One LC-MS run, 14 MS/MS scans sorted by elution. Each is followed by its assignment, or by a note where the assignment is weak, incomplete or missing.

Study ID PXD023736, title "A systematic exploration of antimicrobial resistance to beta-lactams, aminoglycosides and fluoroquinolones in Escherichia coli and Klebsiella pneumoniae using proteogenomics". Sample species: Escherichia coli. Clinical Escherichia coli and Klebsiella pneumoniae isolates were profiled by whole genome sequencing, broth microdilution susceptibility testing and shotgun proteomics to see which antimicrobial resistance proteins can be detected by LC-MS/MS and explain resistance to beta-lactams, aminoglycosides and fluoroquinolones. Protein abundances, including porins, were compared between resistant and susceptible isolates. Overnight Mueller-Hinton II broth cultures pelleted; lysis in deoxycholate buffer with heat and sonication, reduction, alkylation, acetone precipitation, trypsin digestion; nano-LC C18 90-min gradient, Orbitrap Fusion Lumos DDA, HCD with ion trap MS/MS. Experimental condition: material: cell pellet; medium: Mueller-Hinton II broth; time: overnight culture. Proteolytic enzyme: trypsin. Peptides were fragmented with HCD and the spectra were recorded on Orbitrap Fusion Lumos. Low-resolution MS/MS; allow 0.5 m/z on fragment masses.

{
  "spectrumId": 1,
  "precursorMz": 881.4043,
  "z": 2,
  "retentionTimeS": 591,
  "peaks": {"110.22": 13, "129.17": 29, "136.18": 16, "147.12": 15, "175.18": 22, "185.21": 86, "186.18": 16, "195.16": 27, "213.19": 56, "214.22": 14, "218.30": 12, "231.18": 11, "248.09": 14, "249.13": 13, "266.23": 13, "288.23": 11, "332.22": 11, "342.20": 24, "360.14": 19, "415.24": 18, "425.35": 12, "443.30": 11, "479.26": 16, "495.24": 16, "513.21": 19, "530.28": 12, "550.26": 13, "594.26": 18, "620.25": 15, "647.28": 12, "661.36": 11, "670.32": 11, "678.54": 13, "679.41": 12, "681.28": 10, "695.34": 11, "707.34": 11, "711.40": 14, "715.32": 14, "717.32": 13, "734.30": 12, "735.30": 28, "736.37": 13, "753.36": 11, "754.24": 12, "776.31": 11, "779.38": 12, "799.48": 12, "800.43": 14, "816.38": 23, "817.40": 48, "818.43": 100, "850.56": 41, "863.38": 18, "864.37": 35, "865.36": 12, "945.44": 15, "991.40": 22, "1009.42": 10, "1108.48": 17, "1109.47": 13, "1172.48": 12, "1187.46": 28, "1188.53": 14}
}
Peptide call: VIETM(ox)YETGKDM(ox)NAK
Conf.: near certain
Mass error: -1.2 ppm
Share of listed intensity explained: 41%
Interpreted peaks:
  129.17 y1-H2O
  136.18 Imm-Y
  147.12 y1
  185.21 a2
  195.16 b2-H2O
  213.19 b2
  218.30 y2
  332.22 y3
  342.20 b3
  415.24 a4
  425.35 b4-H2O
  443.30 b4
  479.26 y4
  594.26 y5
  735.30 b6-H2O
  736.37 b6-H2O 13C
  753.36 b6
  779.38 y7
  863.38 y8-NH3
  864.37 b7-H2O
  865.36 b7-H2O 13C
  1009.42 y9
  1172.48 y10

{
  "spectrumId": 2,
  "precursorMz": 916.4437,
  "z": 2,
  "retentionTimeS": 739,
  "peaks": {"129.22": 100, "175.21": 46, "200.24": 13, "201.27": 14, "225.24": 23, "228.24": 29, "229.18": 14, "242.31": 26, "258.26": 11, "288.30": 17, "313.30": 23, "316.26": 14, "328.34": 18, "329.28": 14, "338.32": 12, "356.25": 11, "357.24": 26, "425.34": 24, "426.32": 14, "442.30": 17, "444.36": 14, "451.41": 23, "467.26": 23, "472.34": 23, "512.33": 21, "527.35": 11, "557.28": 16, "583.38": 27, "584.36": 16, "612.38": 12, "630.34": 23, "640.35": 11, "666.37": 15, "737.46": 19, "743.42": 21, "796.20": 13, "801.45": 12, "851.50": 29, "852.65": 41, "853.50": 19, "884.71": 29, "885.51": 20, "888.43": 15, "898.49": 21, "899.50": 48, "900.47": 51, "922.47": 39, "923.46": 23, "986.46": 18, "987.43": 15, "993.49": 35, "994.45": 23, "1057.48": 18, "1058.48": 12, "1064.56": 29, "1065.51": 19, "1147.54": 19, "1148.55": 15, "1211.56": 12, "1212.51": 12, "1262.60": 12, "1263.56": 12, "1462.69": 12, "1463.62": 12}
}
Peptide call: LKAEDM(ox)AAANAM(ox)ASHLR
Conf.: near certain
Mass error: +0.7 ppm
Share of listed intensity explained: 31%
Organism: Escherichia coli
Interpreted peaks:
  175.21 y1
  225.24 b2-NH3
  242.31 b2
  288.30 y2
  313.30 b3
  425.34 y3 or b4-NH3
  442.30 b4
  512.33 y4
  557.28 b5
  583.38 y5
  796.20 y15++
  801.45 y7
  898.49 y8-NH3
  899.50 b9-H2O
  900.47 b9-NH3
  986.46 y9
  1057.48 y10
  1058.48 y10 13C

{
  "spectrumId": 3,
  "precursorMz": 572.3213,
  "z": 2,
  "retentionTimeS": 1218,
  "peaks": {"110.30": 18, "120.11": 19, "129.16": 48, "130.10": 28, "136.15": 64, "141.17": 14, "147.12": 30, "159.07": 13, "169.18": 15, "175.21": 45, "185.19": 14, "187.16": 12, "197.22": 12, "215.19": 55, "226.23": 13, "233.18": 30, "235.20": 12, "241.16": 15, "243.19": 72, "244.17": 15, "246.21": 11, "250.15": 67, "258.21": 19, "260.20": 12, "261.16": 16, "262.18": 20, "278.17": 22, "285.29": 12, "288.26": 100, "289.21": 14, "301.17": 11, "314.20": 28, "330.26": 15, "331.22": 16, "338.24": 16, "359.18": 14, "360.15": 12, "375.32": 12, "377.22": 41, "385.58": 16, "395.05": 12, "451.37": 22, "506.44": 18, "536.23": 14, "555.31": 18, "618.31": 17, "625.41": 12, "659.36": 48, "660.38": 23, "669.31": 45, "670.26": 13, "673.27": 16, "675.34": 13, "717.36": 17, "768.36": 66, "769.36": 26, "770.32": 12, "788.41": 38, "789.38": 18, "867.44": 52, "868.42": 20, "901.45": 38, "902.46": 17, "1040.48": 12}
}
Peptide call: LELEGAKDLR
Conf.: near certain
Mass error: -1.3 ppm
Share of listed intensity explained: 32%
Organism: Escherichia coli
Interpreted peaks:
  175.21 y1
  215.19 a2
  243.19 b2
  288.26 y2
  330.26 y6++
  338.24 b3-H2O
  451.37 y8++
  659.36 y6
  660.38 y6 13C
  788.41 y7
  789.38 y7 13C
  901.45 y8
  902.46 y8 13C

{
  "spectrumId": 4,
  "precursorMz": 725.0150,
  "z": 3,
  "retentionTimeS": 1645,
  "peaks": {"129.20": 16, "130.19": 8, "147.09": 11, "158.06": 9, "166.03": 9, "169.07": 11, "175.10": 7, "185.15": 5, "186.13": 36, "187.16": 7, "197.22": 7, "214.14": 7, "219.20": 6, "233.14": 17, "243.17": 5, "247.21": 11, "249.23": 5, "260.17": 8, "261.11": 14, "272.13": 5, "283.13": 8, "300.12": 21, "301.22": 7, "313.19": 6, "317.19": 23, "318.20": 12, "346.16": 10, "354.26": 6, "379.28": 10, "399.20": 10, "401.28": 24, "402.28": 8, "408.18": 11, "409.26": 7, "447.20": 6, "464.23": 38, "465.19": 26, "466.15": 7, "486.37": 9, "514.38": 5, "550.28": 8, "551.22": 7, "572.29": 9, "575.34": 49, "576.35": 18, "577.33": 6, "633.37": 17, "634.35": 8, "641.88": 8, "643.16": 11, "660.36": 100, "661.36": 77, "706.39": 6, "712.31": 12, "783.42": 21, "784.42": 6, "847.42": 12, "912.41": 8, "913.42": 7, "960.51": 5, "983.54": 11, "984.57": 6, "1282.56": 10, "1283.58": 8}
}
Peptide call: NANVVM(ox)VM(ox)GGNAAEAHPVGFR
Conf.: near certain
Mass error: +1.3 ppm
Share of listed intensity explained: 32%
Organism: Escherichia coli
Interpreted peaks:
  158.06 a2 or y1-NH3
  169.07 b2-NH3
  175.10 y1
  186.13 b2
  272.13 a3
  283.13 b3-NH3
  300.12 b3
  379.28 y3
  399.20 b4
  575.34 y5
  576.35 y5 13C
  641.88 y13++
  706.39 y14-H2O++
  712.31 y6
  783.42 y7
  784.42 y7 13C
  912.41 y8
  983.54 y9
  984.57 y9 13C
  1282.56 y13
  1283.58 y13 13C

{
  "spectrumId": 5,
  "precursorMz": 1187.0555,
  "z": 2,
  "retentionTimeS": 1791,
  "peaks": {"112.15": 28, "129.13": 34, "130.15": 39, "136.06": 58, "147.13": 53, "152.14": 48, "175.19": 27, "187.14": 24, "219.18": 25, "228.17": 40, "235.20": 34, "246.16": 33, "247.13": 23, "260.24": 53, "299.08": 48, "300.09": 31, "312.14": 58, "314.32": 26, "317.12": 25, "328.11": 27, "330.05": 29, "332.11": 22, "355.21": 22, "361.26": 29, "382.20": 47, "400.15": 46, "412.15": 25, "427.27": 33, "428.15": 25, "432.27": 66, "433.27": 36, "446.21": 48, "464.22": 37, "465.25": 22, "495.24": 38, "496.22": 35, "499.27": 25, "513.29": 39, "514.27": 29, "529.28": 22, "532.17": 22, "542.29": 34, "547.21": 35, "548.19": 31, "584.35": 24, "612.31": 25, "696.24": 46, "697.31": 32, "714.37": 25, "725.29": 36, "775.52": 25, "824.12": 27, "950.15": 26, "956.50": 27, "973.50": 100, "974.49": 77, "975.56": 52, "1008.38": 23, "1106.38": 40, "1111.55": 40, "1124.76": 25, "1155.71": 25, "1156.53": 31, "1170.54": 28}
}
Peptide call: SGTAM(ox)LVDDYGHHPTEVDATIK
Conf.: very likely
Mass error: +0.4 ppm
Share of listed intensity explained: 36%
Organism: Escherichia coli
Interpreted peaks:
  129.13 y1-H2O
  136.06 Imm-Y
  147.13 y1
  228.17 b3-H2O
  246.16 b3
  260.24 y2
  299.08 b4-H2O
  317.12 b4
  361.26 y3
  432.27 y4
  446.21 b5-H2O
  464.22 b5
  529.28 y5-H2O
  547.21 y5
  775.52 y7
  956.50 y9-NH3
  973.50 y9
  974.49 y9 13C

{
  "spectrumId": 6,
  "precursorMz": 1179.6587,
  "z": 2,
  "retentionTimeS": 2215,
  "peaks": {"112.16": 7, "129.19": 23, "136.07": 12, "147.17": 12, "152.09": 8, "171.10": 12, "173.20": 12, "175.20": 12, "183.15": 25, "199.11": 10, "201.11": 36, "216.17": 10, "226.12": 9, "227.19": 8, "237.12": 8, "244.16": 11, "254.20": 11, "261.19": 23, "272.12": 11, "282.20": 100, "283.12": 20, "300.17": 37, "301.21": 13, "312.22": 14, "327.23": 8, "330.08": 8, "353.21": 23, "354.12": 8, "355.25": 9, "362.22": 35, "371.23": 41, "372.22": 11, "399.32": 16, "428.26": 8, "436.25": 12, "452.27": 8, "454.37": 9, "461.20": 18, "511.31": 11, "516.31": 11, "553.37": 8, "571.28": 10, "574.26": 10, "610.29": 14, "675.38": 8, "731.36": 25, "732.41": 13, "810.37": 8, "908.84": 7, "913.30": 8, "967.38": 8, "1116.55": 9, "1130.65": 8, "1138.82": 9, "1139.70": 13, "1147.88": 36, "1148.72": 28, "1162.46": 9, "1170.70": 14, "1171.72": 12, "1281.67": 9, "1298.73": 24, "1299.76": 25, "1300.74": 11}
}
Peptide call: VTVVATGIGM(ox)DKRPEITLVTNK
Conf.: near certain
Mass error: +1.7 ppm
Share of listed intensity explained: 48%
Organism: Escherichia coli
Interpreted peaks:
  129.19 y1-H2O
  147.17 y1
  173.20 a2
  183.15 b2-H2O
  201.11 b2
  244.16 y2-NH3
  261.19 y2
  272.12 a3
  282.20 b3-H2O
  300.17 b3
  362.22 y3
  371.23 a4
  399.32 b4
  452.27 b5-H2O
  461.20 y4
  553.37 b6-H2O
  571.28 b6
  574.26 y5
  610.29 b7-H2O
  675.38 y6
  1298.73 y11

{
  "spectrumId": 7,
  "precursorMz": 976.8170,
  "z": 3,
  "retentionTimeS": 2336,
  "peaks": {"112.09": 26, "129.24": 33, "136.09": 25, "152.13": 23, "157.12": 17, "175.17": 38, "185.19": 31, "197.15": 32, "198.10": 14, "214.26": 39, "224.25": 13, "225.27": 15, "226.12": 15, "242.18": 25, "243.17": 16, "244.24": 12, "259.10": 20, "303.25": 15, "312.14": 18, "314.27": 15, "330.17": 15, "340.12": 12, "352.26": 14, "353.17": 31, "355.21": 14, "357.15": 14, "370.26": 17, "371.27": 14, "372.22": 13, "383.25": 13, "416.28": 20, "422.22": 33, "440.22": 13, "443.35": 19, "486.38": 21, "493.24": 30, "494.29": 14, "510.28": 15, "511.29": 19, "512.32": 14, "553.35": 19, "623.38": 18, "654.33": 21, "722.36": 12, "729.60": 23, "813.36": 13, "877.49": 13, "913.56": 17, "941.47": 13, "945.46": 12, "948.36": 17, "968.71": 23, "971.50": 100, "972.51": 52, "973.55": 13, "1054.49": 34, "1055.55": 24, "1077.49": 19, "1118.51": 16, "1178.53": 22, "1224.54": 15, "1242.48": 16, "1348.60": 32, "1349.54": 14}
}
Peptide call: QLQSALVETAQNNQDAVM(ox)PGYTHLQR
Conf.: very likely
Mass error: +3.3 ppm
Share of listed intensity explained: 43%
Organism: Escherichia coli
Interpreted peaks:
  136.09 Imm-Y
  152.13 y2++
  157.12 y1-H2O
  175.17 y1
  214.26 a2
  224.25 b2-H2O
  242.18 b2
  303.25 y2
  352.26 b3-H2O
  353.17 b3-NH3
  370.26 b3
  416.28 y3
  440.22 b4-NH3
  486.38 y8++
  510.28 b5-H2O
  511.29 b5-NH3 or y13+++
  553.35 y4
  623.38 b6-H2O
  654.33 y5
  722.36 b7-H2O
  971.50 y8
  972.51 y8 13C
  1118.51 y9

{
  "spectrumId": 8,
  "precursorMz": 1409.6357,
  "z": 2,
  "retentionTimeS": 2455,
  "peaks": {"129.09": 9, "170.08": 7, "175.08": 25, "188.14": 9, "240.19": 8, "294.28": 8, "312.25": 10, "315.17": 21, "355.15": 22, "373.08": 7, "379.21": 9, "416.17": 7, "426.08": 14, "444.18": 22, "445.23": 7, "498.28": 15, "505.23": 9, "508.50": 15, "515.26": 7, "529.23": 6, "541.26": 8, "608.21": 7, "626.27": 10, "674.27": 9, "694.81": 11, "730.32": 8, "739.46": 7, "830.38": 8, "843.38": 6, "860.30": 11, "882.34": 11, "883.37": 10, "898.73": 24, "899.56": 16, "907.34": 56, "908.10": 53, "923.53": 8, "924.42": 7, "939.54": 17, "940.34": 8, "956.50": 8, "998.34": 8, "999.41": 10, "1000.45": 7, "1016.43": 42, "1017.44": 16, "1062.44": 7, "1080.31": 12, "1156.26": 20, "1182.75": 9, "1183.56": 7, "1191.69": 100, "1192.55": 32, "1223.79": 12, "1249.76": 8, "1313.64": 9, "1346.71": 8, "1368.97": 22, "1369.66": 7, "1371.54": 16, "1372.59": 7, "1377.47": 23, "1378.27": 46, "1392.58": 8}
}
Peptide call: EQDAPITADQLLAPC(cam)DGERTEEGM(ox)R
Conf.: very likely
Mass error: +0.8 ppm
Share of listed intensity explained: 24%
Organism: Escherichia coli
Interpreted peaks:
  175.08 y1
  240.19 b2-H2O
  355.15 b3-H2O
  373.08 b3
  379.21 y3
  416.17 a4
  426.08 b4-H2O
  444.18 b4
  445.23 b4 13C
  541.26 b5
  626.27 a6
  923.53 b9-H2O
  939.54 y16++
  1062.44 y9-H2O
  1080.31 y9
  1156.26 b21++
  1182.75 b11
  1183.56 b11 13C
  1223.79 y22++

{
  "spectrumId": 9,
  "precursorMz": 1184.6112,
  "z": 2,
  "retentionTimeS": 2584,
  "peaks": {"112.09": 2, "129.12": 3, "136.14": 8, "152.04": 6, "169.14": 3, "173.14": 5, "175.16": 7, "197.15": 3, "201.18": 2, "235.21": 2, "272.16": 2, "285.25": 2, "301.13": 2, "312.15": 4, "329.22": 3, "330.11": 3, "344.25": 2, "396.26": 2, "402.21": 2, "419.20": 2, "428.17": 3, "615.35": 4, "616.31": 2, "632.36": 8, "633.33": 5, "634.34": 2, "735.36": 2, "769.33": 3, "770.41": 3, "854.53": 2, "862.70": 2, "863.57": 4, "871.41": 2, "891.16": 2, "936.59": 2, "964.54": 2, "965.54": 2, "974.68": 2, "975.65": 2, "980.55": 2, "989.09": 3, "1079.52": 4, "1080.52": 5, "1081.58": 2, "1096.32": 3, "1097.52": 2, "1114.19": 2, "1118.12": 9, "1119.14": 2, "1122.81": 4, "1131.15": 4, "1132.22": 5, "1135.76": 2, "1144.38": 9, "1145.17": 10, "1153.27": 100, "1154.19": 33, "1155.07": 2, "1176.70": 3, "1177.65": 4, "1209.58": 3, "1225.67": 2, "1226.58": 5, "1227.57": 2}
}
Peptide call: SIQPAM(ox)LRDDEILTHPVFNR
Conf.: very likely
Mass error: +3.1 ppm
Share of listed intensity explained: 14%
Organism: Escherichia coli
Interpreted peaks:
  173.14 a2
  175.16 y1
  201.18 b2
  312.15 b3-NH3
  329.22 b3
  419.20 y3-NH3
  615.35 y5-NH3
  632.36 y5
  769.33 y6
  965.54 y8-H2O
  1079.52 y9-NH3
  1225.67 y10

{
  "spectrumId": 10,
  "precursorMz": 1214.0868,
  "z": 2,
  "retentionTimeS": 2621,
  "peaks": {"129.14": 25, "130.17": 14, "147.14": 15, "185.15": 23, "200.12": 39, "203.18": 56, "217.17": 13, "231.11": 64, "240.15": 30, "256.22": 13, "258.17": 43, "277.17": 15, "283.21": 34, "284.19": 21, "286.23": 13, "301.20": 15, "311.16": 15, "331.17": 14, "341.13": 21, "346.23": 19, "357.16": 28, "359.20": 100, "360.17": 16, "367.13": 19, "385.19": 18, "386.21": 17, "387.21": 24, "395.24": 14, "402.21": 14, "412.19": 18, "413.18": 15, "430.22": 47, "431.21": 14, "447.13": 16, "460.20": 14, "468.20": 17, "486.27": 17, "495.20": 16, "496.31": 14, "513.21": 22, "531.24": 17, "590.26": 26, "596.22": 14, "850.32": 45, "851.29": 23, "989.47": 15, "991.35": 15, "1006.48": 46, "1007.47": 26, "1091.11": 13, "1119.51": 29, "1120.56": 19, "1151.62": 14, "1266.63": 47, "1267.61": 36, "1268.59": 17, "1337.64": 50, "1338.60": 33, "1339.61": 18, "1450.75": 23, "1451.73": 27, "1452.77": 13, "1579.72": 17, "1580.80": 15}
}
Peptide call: TEQATTTDELAFIRPYGEQEK
Conf.: near certain
Mass error: -0.5 ppm
Share of listed intensity explained: 61%
Organism: Escherichia coli
Interpreted peaks:
  129.14 y1-H2O
  147.14 y1
  203.18 a2
  231.11 b2
  258.17 y2-H2O
  331.17 a3
  341.13 b3-H2O
  359.20 b3
  360.17 b3 13C
  387.21 y3-NH3
  402.21 a4
  412.19 b4-H2O
  430.22 b4
  431.21 b4 13C
  513.21 b5-H2O
  531.24 b5
  590.26 y5
  850.32 y7
  851.29 y7 13C
  989.47 y8-NH3
  1006.48 y8
  1007.47 y8 13C
  1119.51 y9
  1120.56 y9 13C
  1266.63 y10
  1267.61 y10 13C
  1337.64 y11
  1338.60 y11 13C
  1450.75 y12
  1579.72 y13
  1580.80 y13 13C

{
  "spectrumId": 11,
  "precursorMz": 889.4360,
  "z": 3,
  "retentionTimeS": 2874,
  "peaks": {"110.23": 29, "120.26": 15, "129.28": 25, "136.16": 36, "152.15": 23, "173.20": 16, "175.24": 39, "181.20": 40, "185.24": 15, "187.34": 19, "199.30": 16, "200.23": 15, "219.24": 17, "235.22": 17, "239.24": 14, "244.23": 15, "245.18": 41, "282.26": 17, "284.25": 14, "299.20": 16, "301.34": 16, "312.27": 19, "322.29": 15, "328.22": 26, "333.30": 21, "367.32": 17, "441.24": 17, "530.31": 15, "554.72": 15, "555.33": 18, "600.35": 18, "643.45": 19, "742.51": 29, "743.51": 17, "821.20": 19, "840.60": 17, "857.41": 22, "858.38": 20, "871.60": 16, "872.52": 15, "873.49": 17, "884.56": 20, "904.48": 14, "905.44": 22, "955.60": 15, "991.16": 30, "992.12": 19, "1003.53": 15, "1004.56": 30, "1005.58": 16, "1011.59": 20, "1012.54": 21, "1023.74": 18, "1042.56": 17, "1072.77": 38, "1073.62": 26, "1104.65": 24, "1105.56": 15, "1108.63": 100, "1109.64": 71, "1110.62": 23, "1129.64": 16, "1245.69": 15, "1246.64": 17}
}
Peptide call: M(ox)PTIYGVM(ox)THEEHPGPDVLLLER
Conf.: near certain
Mass error: -0.7 ppm
Share of listed intensity explained: 43%
Organism: Escherichia coli
Interpreted peaks:
  110.23 Imm-H
  136.16 Imm-Y
  175.24 y1
  245.18 b2
  322.29 y5++
  328.22 b3-H2O
  441.24 b4-H2O
  530.31 y4
  643.45 y5
  742.51 y6
  743.51 y6 13C
  821.20 y14++
  871.60 y15++
  905.44 b16++
  1003.53 b18-H2O++
  1011.59 y9
  1012.54 b18++
  1104.65 y19++
  1108.63 y10
  1109.64 y10 13C
  1245.69 y11
  1246.64 b22++

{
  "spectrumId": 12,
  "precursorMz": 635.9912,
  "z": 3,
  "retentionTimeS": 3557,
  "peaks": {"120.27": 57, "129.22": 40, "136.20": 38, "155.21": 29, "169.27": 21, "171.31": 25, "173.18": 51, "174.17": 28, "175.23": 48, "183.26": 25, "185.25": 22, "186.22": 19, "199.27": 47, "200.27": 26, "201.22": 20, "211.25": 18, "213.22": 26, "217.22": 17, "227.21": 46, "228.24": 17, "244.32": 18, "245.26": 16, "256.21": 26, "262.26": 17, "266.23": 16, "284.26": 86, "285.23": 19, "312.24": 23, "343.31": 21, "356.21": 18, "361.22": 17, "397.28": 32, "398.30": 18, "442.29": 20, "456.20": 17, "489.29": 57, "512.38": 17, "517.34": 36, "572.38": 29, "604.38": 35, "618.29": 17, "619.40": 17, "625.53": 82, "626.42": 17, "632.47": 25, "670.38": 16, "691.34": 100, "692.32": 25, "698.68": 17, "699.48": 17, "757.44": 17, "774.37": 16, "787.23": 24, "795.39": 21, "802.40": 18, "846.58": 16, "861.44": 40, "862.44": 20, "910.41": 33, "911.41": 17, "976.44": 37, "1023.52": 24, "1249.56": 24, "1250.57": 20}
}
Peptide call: SLGVDPNISHYFSRSAR
Conf.: toss-up
Interpreted peaks:
  120.27 Imm-F
  136.20 Imm-Y
  173.18 a2
  175.23 y1
  442.29 b9++
  489.29 y4
  512.38 y8++
  517.34 y13+++
  910.41 y16++
  1023.52 y8

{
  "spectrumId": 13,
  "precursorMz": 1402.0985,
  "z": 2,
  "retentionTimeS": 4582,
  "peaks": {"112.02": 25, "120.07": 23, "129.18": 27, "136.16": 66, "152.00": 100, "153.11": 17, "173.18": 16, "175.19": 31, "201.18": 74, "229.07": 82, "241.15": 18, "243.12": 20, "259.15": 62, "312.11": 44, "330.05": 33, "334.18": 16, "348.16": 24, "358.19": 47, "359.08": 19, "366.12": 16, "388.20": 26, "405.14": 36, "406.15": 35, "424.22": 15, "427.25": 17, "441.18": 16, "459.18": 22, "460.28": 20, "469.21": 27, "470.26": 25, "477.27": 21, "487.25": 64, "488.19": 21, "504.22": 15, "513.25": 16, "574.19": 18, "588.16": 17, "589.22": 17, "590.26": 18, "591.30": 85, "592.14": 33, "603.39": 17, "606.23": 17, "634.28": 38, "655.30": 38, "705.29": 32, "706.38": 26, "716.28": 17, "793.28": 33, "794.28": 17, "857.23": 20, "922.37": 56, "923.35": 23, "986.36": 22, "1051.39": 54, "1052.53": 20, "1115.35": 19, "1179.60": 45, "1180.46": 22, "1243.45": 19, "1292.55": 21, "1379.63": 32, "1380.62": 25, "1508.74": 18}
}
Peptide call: DLEEFAM(ox)SYEESLKEESDSVFM(ox)R
Conf.: near certain
Mass error: -2.3 ppm
Share of listed intensity explained: 35%
Organism: Escherichia coli
Interpreted peaks:
  120.07 Imm-F
  136.16 Imm-Y
  175.19 y1
  201.18 a2
  229.07 b2
  330.05 a3
  358.19 b3
  459.18 a4
  469.21 y3 or b4-H2O
  487.25 b4
  488.19 b4 13C
  606.23 a5
  634.28 b5
  655.30 y5
  705.29 b6
  986.36 y8
  1115.35 y9
  1243.45 y10

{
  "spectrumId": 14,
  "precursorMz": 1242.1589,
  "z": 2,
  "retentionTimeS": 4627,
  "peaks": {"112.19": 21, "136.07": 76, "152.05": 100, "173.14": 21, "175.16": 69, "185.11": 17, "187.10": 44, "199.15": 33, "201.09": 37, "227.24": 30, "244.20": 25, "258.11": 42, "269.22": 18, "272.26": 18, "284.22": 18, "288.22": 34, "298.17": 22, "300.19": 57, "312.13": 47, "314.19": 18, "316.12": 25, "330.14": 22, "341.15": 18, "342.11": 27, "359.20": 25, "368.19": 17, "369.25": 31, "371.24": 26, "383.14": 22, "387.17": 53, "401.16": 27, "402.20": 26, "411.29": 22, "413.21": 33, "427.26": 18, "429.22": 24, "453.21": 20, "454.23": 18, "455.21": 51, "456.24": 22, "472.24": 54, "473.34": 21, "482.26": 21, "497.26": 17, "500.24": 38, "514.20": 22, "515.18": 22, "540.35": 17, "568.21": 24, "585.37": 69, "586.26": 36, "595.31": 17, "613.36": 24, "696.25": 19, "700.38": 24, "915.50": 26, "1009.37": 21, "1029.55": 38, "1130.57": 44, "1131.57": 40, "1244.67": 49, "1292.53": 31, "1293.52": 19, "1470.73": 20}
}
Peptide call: AEGEILLDGDNILTNSQDIALLR
Conf.: near certain
Mass error: +4.7 ppm
Share of listed intensity explained: 37%
Organism: Escherichia coli
Interpreted peaks:
  173.14 a2
  175.16 y1
  201.09 b2
  258.11 b3
  288.22 y2
  359.20 a4
  387.17 b4
  401.16 y3
  472.24 y4
  473.34 y4 13C
  482.26 b5-H2O
  500.24 b5
  585.37 y5
  586.26 y5 13C
  595.31 b6-H2O
  613.36 b6
  700.38 y6
  915.50 y8
  1029.55 y9
  1130.57 y10
  1470.73 y13